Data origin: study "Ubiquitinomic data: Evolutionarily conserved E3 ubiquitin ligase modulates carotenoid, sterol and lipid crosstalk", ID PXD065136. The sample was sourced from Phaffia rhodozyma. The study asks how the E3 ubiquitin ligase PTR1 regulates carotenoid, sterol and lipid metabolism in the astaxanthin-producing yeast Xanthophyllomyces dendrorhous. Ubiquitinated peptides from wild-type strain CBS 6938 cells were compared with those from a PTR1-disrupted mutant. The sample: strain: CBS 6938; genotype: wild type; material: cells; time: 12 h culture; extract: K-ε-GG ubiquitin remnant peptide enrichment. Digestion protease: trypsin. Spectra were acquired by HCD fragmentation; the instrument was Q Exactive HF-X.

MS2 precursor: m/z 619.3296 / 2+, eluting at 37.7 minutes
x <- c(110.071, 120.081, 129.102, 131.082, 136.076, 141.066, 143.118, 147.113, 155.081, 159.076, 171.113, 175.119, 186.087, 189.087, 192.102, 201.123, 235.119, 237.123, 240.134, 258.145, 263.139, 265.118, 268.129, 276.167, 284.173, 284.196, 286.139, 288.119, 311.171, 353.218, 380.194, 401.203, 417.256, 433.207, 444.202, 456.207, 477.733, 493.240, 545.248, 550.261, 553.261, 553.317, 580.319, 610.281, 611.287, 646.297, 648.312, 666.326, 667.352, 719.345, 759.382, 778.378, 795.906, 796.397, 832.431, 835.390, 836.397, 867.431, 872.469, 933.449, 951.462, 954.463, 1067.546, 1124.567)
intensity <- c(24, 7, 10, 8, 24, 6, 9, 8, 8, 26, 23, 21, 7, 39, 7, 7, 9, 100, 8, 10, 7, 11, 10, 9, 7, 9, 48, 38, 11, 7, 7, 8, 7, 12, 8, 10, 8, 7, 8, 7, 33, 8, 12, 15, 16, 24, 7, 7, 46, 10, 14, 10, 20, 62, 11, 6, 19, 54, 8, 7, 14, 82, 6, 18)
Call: LGLSAESYK(gg)R (firm)
Modified residues: a diglycine remnant of ubiquitin on K9; Calculated monoisotopic mass: 1236.6462 Da; Precursor mass error: -1.3 ppm; Explained intensity: 42%; Bond coverage: 9 of 9; Protein: Amino-acid permease inda1 (A0A0F7SGX4); Protein's organism: Phaffia rhodozyma; Order not shown by the fragments: none
Peak identities:
136.076: immonium Y
143.118: a2
171.113: b2
175.119: y1
240.134: int GLS-H2O
258.145: int GLS
284.196: b3
288.119: int SAE
353.218: b4-H2O
401.203: int LSAE
417.256: y2
477.733: y7^2
493.240: int SYK(gg)
580.319: y3
667.352: y4
778.378: y5-H2O
796.397: y5
867.431: y6
954.463: y7
1067.546: y8
1124.567: y9